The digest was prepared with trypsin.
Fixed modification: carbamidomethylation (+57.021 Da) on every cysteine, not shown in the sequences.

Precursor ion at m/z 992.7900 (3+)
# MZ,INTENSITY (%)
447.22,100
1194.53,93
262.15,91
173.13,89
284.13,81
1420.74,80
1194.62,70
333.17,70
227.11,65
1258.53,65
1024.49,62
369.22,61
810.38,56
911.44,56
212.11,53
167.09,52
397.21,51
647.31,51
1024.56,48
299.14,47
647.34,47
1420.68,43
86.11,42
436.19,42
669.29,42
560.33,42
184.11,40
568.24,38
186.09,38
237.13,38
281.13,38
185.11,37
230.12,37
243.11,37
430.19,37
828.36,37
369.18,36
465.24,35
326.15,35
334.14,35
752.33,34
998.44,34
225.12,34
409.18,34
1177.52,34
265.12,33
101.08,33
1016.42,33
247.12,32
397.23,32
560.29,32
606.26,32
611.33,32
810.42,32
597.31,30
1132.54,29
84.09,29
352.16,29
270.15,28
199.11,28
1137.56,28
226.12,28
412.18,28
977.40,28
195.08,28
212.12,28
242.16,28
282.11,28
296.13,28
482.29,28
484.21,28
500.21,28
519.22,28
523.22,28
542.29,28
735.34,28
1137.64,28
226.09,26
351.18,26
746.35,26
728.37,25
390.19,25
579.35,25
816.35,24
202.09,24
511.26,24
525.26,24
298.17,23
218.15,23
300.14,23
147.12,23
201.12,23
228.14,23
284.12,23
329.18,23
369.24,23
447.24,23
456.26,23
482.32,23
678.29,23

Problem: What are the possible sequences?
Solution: {"SLQNM(+15.99)THSTQNPNSPEGLLTYSLNADK": "firm, 99%"}

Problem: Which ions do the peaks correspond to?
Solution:
y2 262.15
y3 333.17
y3(2+) 167.09
y4 447.22
y5 560.29
y6 647.34
y7 810.38
y8 911.44
y9 1024.56
y10 1137.64
y11 1194.62
y13 1420.74
b2 201.12
b3 329.18
b7 828.36
b9 1016.42
b11 1258.53
b12(2+) 678.29
b13(2+) 735.34
y4-17 430.19
y5-18 542.29
b9-18 998.44
b9-17(2+) 500.21
b11-64 1194.53
b12-18(2+) 669.29
b19-18(2+) 1024.49
a2 173.13
PEG internal 284.12
PEGL internal 397.21
LTYS internal 465.24
PEGLLT internal 611.33

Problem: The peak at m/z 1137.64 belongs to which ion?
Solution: What appears at m/z 1137.64 is y10, namely the last 10 residues (LLTYSLNADK), charge 1+.